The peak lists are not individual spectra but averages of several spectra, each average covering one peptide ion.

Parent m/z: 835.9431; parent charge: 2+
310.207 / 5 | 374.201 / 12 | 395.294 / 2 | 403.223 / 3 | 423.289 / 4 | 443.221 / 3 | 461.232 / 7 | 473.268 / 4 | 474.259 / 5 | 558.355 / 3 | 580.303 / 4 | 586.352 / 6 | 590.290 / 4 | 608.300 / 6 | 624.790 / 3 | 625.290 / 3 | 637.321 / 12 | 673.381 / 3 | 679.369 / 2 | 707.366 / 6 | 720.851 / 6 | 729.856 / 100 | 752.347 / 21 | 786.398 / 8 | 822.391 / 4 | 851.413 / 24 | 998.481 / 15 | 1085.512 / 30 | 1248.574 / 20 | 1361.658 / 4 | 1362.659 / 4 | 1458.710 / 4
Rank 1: VLPLYSFVDYAVER, 0.99
Modifications: none; Share of listed intensity explained: 94%; Bonds covered: 11 of 13; Stretches of unproven order: V12-R14
Ions assigned:
mz,ion
310.207,b3
374.201,internal PLY
395.294,a4
403.223,y3
423.289,b4
461.232,internal PLYS
474.259,y4
558.355,a5
586.352,b5
608.300,internal PLYSF
624.790,y10++
625.290,y10++ M+1
637.321,y5
673.381,b6
707.366,internal PLYSFV
720.851,y12-H2O++
729.856,y12++
752.347,y6
786.398,y13++
851.413,y7
998.481,y8
1085.512,y9
1248.574,y10
1361.658,y11
1362.659,y11 M+1
1458.710,y12

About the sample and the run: This sample is of Zea mays origin. The experiment used CID for fragmentation.